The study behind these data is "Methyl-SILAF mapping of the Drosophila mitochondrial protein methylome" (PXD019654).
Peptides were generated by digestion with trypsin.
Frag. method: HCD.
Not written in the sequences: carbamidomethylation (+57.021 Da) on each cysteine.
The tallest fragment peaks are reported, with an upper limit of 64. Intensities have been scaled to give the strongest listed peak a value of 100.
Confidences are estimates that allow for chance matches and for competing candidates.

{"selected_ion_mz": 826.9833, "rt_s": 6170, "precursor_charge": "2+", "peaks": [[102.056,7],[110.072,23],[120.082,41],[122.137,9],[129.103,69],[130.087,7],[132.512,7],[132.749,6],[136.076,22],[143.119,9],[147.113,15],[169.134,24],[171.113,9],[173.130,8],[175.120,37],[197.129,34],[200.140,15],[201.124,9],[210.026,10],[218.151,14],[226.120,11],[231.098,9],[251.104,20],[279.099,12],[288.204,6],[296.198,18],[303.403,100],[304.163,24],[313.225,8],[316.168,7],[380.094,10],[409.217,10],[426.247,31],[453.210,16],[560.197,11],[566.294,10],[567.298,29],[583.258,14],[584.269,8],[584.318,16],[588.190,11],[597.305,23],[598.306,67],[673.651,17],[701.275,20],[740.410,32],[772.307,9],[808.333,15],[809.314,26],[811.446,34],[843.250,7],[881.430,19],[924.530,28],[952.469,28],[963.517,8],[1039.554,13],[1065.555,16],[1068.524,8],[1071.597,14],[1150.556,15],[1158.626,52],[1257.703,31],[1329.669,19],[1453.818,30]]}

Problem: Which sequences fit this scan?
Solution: AKPVVSFIAGVSAPPGR 98%

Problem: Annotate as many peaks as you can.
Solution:
m/z 1158.626: y12
m/z 120.082: immonium F
m/z 175.120: y1
m/z 811.446: y9
m/z 740.410: y8
m/z 426.247: y4
m/z 1257.703: y13
m/z 1453.818: y15
m/z 924.530: y10
m/z 296.198: internal PVV
m/z 584.318: y6
m/z 200.140: b2
m/z 1071.597: y11
m/z 409.217: y4-17

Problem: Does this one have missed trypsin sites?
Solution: Missed cleavages: none.